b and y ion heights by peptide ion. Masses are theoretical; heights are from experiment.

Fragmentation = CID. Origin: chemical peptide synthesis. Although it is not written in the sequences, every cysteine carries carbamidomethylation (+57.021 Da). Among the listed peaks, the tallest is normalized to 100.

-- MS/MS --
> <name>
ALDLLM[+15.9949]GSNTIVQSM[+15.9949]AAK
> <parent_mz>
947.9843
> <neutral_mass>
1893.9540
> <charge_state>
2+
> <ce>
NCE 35
289.1870(3) "y3"
300.1554(5) "b3"
413.2395(12) "b4"
436.2224(7) "y4"
523.2545(33) "y5"
526.3235(12) "b5"
583.2977(1) "y11 2+"
611.8085(1) "y12 2+"
651.3130(59) "y6"
673.3589(24) "b6"
685.3262(5) "y13 2+"
730.3804(8) "b7"
741.8682(13) "y14 2+"
750.3815(100) "y7"
798.4102(15) "y15 2+"
817.4124(13) "b8"
855.9237(9) "y16 2+"
863.4655(27) "y8"
912.4657(2) "y17 2+"
931.4553(12) "b9"
964.5132(21) "y9"
1032.5031(14) "b10"
1078.5562(30) "y10"
1145.5870(30) "b11"
1165.5881(20) "y11"
1222.6096(79) "y12"
1244.6555(31) "b12"
1369.6450(57) "y13"
1372.7141(19) "b13"
1459.7461(5) "b14"
1482.7291(10) "y14"
1595.8131(1) "y15"
1606.7815(4) "b15"
1677.8186(4) "b16"
1710.8401(1) "y16"
1748.8557(6) "b17"

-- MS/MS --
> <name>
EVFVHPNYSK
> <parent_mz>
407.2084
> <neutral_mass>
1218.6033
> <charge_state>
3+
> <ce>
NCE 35
147.1128(1) "y1"
199.1077(1) "y3 2+"
229.1183(1) "b2"
234.1448(1) "y2"
304.6556(4) "y5 2+"
373.1850(100) "y6 2+"
397.2082(1) "y3"
412.2085(1) "b7 2+"
422.7192(94) "y7 2+"
511.2511(1) "y4"
608.3038(2) "y5"
612.3140(1) "b5"
745.3628(1) "y6"

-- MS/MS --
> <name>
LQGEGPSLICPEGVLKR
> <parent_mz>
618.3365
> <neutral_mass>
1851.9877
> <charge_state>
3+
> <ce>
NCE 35
175.1190(1) "y1"
242.1499(6) "b2"
258.1868(1) "y4 2+"
286.6976(1) "y5 2+"
299.1714(1) "b3"
303.2139(1) "y2"
351.2189(1) "y6 2+"
399.7452(2) "y7 2+"
416.2980(1) "y3"
428.2140(2) "b4"
479.7606(2) "y8 2+"
485.2354(1) "b5"
515.3664(1) "y4"
536.3026(2) "y9 2+"
572.3879(1) "y5"
582.2882(1) "b6"
592.8446(1) "y10 2+"
636.3607(1) "y11 2+"
669.3203(1) "b7"
684.8870(6) "y12 2+"
701.4304(1) "y6"
713.3978(15) "y13 2+"
777.9191(4) "y14 2+"
782.4043(1) "b8"
798.4832(2) "y7"
806.4298(100) "y15 2+"
839.9453(1) "b16 2+"
870.4591(2) "y16 2+"
895.4883(1) "b9"
958.5139(1) "y8"
1055.5190(1) "b10"
1071.5979(1) "y9"
1184.6820(1) "y10"
1281.6144(1) "b12"
1437.7042(1) "b14"
1550.7883(1) "b15"

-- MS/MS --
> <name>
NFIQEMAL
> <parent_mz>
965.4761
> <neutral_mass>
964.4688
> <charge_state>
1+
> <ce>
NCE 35
375.2027(5) "b3"
463.2221(1) "y4"
503.2613(5) "b4"
591.2807(7) "y5"
632.3038(18) "b5"
704.3647(11) "y6"
763.3444(50) "b6"
834.3815(100) "b7"
851.4332(1) "y7"

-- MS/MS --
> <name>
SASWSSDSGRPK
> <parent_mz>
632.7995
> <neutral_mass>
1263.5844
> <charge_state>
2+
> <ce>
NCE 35
244.1656(11) "y2"
246.1084(10) "b3"
330.1772(1) "y6 2+"
373.6932(2) "y7 2+"
400.2667(3) "y3"
417.2092(6) "y8 2+"
432.1878(3) "b4"
457.2881(12) "y4"
519.2198(4) "b5"
544.3202(74) "y5"
553.7649(96) "y10 2+"
589.2834(7) "y11 2+"
606.2518(7) "b6"
659.3471(22) "y6"
721.2787(10) "b7"
746.3792(56) "y7"
808.3108(1) "b8"
833.4112(100) "y8"
865.3323(1) "b9"
1019.4905(13) "y9"
1021.4333(27) "b10"
1106.5225(9) "y10"
1118.4861(1) "b11"
1177.5596(1) "y11"

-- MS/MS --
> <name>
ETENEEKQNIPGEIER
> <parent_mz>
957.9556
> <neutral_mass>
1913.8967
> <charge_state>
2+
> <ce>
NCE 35
304.1616(1) "y2"
360.1401(1) "b3"
417.2456(4) "y3"
474.1831(1) "b4"
528.2776(1) "y9 2+"
546.2882(1) "y4"
592.3251(2) "y10 2+"
603.2256(5) "b5"
603.3097(5) "y5"
608.2780(1) "b10 2+"
656.8044(2) "b11 2+"
656.8464(2) "y11 2+"
685.3151(1) "b12 2+"
700.3624(100) "y6"
721.3677(1) "y12 2+"
732.2682(3) "b6"
778.3892(9) "y13 2+"
806.3785(1) "b14 2+"
813.4465(11) "y7"
842.9105(2) "y14 2+"
860.3632(2) "b7"
893.4343(11) "y15 2+"
927.4894(15) "y8"
988.4218(3) "b8"
1055.5480(17) "y9"
1102.4647(4) "b9"
1183.6429(10) "y10"
1215.5488(25) "b10"
1312.6016(8) "b11"
1312.6855(8) "y11"
1369.6230(1) "b12"
1441.7281(1) "y12"
1498.6656(2) "b13"
1555.7711(1) "y13"
1611.7496(1) "b14"
1684.8137(1) "y14"
1740.7922(2) "b15"

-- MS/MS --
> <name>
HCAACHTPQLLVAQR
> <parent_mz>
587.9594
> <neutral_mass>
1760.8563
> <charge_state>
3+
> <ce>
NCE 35
175.1190(3) "y1"
185.0706(4) "b3 2+"
187.6110(1) "y3 2+"
237.1452(1) "y4 2+"
293.6872(1) "y5 2+"
298.0968(15) "b2"
300.6045(2) "b5 2+"
303.1775(4) "y2"
350.2292(1) "y6 2+"
369.1339(17) "b3"
374.2146(10) "y3"
414.2585(3) "y7 2+"
419.6578(57) "b7 2+"
440.1711(4) "b4"
462.7849(100) "y8 2+"
468.1842(2) "b8 2+"
473.2831(22) "y4"
513.3087(18) "y9 2+"
532.2134(15) "b9 2+"
586.3671(1) "y5"
600.2017(5) "b5"
645.2975(15) "b11 2+"
661.8535(2) "y11 2+"
694.8317(11) "b12 2+"
697.3721(7) "y12 2+"
699.4512(18) "y6"
730.3503(7) "b13 2+"
732.8906(53) "y13 2+"
737.2606(13) "b6"
794.3796(6) "b14 2+"
812.9059(48) "y14 2+"
827.5098(6) "y7"
838.3083(41) "b7"
924.5625(69) "y8"
935.3611(1) "b8"
1025.6102(3) "y9"
1162.6691(1) "y10"
1322.6997(1) "y11"

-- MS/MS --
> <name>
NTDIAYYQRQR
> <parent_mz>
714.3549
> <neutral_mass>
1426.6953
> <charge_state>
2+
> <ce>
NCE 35
216.0979(2) "b2"
303.1775(3) "y2"
331.1248(3) "b3"
375.7039(1) "y5 2+"
444.2089(2) "b4"
457.2356(1) "y6 2+"
459.2786(1) "y3"
492.7541(4) "y7 2+"
515.2460(2) "b5"
549.2961(100) "y8 2+"
563.2698(1) "b9 2+"
587.3372(1) "y4"
606.8096(8) "y9 2+"
627.2991(1) "b10 2+"
657.3335(4) "y10 2+"
678.3093(2) "b6"
750.4006(2) "y5"
841.3727(1) "b7"
913.4639(2) "y6"
969.4312(1) "b8"
984.5010(2) "y7"
1097.5851(1) "y8"
1125.5323(3) "b9"
1212.6119(1) "y9"
1253.5909(4) "b10"
1313.6597(1) "y10"

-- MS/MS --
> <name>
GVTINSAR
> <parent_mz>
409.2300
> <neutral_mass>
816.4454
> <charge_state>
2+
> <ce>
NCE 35
157.0972(18) "b2"
175.1190(8) "y1"
246.1561(6) "y2"
258.1448(17) "b3"
280.6612(2) "y5 2+"
331.1850(68) "y6 2+"
333.1881(12) "y3"
371.2289(22) "b4"
380.7192(100) "y7 2+"
447.2310(53) "y4"
485.2718(7) "b5"
560.3151(25) "y5"
572.3038(8) "b6"
643.3409(4) "b7"
661.3628(88) "y6"
760.4312(1) "y7"

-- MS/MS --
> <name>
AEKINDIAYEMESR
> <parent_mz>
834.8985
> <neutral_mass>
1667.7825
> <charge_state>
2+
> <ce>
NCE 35
262.1510(7) "y2"
329.1819(6) "b3"
391.1936(6) "y3"
428.2322(2) "b8 2+"
442.2660(32) "b4"
443.1922(8) "y7 2+"
522.2341(28) "y4"
556.3090(11) "b5"
557.2477(6) "y9 2+"
574.2852(8) "b10 2+"
614.2692(2) "y10 2+"
651.2767(26) "y5"
670.8112(8) "y11 2+"
671.3359(40) "b6"
704.3267(7) "b12 2+"
734.8586(77) "y12 2+"
747.8427(2) "b13 2+"
784.4199(29) "b7"
799.3799(23) "y13 2+"
814.3400(74) "y6"
855.4570(11) "b8"
885.3771(100) "y7"
998.4612(63) "y8"
1018.5204(11) "b9"
1113.4882(29) "y9"
1147.5630(9) "b10"
1227.5310(89) "y10"
1278.6035(4) "b11"
1340.6151(38) "y11"
1407.6461(8) "b12"
1468.7101(2) "y12"
1494.6781(6) "b13"

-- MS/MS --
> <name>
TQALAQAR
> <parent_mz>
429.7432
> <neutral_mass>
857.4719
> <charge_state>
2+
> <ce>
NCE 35
175.1190(76) "y1"
223.1295(1) "y4 2+"
230.1135(3) "b2"
246.1561(13) "y2"
279.6715(2) "y5 2+"
301.1506(1) "b3"
315.1901(4) "y6 2+"
414.2347(3) "b4"
445.2518(3) "y4"
485.2718(2) "b5"
558.3358(4) "y5"
613.3304(28) "b6"
629.3729(1) "y6"
684.3675(100) "b7"
757.4315(1) "y7"

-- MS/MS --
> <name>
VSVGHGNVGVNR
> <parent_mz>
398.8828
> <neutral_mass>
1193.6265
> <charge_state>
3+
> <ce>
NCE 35
145.0846(1) "y2 2+"
175.1190(1) "y1"
187.1077(13) "b2"
194.6188(1) "y3 2+"
223.1295(2) "y4 2+"
240.6319(1) "b5 2+"
269.1426(1) "b6 2+"
272.6637(2) "y5 2+"
286.1761(1) "b3"
289.1619(4) "y2"
326.1641(3) "b7 2+"
329.6852(1) "y6 2+"
343.1976(1) "b4"
358.1959(1) "y7 2+"
375.6983(7) "b8 2+"
388.2303(5) "y3"
426.7254(3) "y8 2+"
445.2518(22) "y4"
453.7432(1) "b10 2+"
455.2361(22) "y9 2+"
480.2565(1) "b5"
504.7703(74) "y10 2+"
510.7647(1) "b11 2+"
544.3202(2) "y5"
548.2863(100) "y11 2+"
651.3209(4) "b7"
658.3631(1) "y6"
715.3846(1) "y7"
750.3893(1) "b8"
807.4108(1) "b9"
909.4650(1) "y9"

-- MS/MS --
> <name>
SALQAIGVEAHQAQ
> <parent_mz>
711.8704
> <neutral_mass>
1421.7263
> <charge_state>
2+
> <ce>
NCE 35
218.1135(1) "y2"
272.1605(3) "b3"
346.1721(3) "y3"
400.2191(4) "b4"
471.2562(16) "b5"
483.2310(15) "y4"
512.2645(1) "y10 2+"
539.2880(3) "b11 2+"
554.2681(17) "y5"
576.2938(7) "y11 2+"
584.3402(41) "b6"
603.3173(7) "b12 2+"
632.8359(15) "y12 2+"
638.8359(20) "b13 2+"
641.3617(9) "b7"
668.3544(2) "y13 2+"
683.3107(52) "y6"
740.4301(27) "b8"
782.3792(16) "y7"
839.4006(100) "y8"
869.4727(13) "b9"
940.5098(11) "b10"
952.4847(26) "y9"
1023.5218(16) "y10"
1077.5687(5) "b11"
1151.5803(3) "y11"
1205.6273(6) "b12"
1264.6644(1) "y12"
1276.6644(39) "b13"

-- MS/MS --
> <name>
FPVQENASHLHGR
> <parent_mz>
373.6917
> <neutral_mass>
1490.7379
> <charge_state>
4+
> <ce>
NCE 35
161.4326(1) "y4 3+"
175.1190(6) "y1"
185.1033(2) "y3 2+"
207.1190(1) "y5 3+"
232.1404(4) "y2"
245.1284(13) "b2"
259.8087(10) "y7 3+"
297.8230(14) "y8 3+"
310.1748(18) "y5 2+"
340.8372(9) "y9 3+"
344.1969(26) "b3"
353.6908(100) "y6 2+"
369.1993(3) "y3"
383.5234(1) "y10 3+"
389.2094(74) "y7 2+"
416.5462(17) "y11 3+"
439.8827(1) "b12 3+"
446.2308(92) "y8 2+"
448.8971(45) "y12 3+"
472.2554(34) "b4"
482.2834(5) "y4"
510.7521(26) "y9 2+"
562.2802(1) "b10 2+"
601.2980(14) "b5"
619.3423(1) "y5"
630.8096(1) "b11 2+"
659.3204(1) "b12 2+"
672.8420(1) "y12 2+"
715.3409(10) "b6"
786.3781(1) "b7"